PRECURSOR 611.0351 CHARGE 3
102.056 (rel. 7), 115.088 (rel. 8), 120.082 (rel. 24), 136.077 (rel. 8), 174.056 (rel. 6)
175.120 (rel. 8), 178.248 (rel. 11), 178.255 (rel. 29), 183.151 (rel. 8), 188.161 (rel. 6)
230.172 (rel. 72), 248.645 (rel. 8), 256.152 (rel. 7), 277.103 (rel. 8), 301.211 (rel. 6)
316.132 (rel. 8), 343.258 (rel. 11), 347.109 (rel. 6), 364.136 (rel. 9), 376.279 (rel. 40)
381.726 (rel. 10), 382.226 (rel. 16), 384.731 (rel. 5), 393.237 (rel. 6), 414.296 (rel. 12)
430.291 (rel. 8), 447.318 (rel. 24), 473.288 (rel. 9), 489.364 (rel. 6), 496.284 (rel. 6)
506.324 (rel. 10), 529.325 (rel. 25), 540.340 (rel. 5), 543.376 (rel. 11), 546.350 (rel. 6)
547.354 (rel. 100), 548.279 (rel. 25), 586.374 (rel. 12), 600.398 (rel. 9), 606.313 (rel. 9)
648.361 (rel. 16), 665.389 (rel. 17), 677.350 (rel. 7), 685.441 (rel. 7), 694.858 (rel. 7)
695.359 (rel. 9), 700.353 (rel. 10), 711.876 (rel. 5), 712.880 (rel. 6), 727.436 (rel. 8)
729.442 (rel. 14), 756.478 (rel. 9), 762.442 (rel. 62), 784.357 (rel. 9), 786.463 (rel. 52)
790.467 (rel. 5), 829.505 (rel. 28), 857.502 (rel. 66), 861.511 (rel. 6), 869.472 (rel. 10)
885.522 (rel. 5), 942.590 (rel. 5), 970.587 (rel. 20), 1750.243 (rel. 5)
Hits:
1. (tmt)-LSLGEGAIVPW(diox)AK(tmt) [probable, 90%]
Elemental formula: C79[13C]8H141N17[15N]2O23
Mass error: +9.7 ppm
Intensity explained: 48%
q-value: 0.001
Protein match: UvrABC system protein A (uvrA, B8FYX7)
Taxon: Desulfitobacterium hafniense
Order not fixed by the main ion series: none
Marked peaks: 230.172 whole tag | 857.502 b7 | 762.442 y4 | 786.463 b6 | 376.279 y1 | 829.505 a7 | 447.318 y2 | 970.587 b8 | 665.389 y3 | 648.361 y3-NH3 | 729.442 b5 | 343.258 b1 | 543.376 b3 | 381.726 y4++ | 600.398 b4 | 430.291 b2 | 102.056 E immonium | 861.511 y5 | 942.590 a8

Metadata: This one is from Desulfitobacterium hafniense DCB-2. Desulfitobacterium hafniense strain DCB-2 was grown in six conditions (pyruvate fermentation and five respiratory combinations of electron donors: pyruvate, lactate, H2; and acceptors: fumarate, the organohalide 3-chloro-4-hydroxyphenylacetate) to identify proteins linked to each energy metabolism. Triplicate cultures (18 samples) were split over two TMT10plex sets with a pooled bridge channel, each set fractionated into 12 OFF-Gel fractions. Sample details: strain: DCB-2; material: cells; extract: OFF-Gel peptide fraction; fraction: 07. Digestion of the proteins employed trypsin. Instrument used: Orbitrap Fusion Lumos. Fragmentation used: HCD.